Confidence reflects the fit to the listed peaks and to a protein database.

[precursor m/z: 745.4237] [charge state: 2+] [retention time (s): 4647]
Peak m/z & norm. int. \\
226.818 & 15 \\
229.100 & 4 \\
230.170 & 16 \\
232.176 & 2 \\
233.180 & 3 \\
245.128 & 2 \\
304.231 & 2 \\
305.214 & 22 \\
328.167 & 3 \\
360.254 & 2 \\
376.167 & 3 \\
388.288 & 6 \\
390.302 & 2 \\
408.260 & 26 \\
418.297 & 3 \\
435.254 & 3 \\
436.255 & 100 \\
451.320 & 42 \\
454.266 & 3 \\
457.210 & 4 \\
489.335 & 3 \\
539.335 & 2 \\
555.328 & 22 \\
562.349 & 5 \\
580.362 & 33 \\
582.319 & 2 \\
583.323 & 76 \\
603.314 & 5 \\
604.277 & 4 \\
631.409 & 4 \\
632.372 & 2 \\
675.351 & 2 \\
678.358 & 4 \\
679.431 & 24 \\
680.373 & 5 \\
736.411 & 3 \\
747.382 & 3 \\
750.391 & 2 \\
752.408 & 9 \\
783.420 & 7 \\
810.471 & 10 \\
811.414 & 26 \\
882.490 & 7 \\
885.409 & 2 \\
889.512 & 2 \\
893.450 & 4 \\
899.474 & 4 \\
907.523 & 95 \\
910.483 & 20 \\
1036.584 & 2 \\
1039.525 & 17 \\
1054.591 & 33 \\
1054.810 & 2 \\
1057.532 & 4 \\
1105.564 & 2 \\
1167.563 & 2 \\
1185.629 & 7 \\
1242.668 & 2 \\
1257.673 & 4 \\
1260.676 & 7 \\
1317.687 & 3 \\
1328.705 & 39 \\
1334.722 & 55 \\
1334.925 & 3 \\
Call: (tmtpro)-MFPMVEK(tmtpro)
P(correct): 99%
Other possibilities: none close
Modified residues: a TMTpro tag on the N-terminus and a TMTpro tag on K7
Monoisotopic mass: 1488.8330 Da
Share of listed intensity explained: 72%
Cleavages seen: 6 of 6
Taxon: Bdellovibrio bacteriovorus
Order not shown by the fragments: none
Interpreted peaks: 229.10 = int. PM, 245.13 = int. FP, 305.21 = tag ion, 328.17 = int. PMV, 376.17 = int. FPM, 408.26 = a1, 436.26 = b1, 451.32 = y1, 454.27 = y5^2, 457.21 = int. PMVE, 555.33 = a2, 562.35 = y2-H2O, 580.36 = y2, 583.32 = b2, 679.43 = y3, 680.37 = b3, 736.41 = precursor-H2O^2, 783.42 = a4, 810.47 = y4, 811.41 = b4, 882.49 = a5, 889.51 = y5-H2O, 907.52 = y5, 910.48 = b5, 1036.58 = y6-H2O, 1039.53 = b6, 1054.59 = y6

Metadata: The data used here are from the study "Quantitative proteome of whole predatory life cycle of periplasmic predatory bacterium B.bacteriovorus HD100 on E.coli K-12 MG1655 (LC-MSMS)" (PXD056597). The sample was obtained from Bdellovibrio bacteriovorus HD100. Conditions of this sample: strain: HD100 and K-12 MG1655; material: cell pellet; genotype: wild type; medium: Ca/HEPES buffer. Digest: trypsin. MS instrument: Orbitrap Fusion Lumos.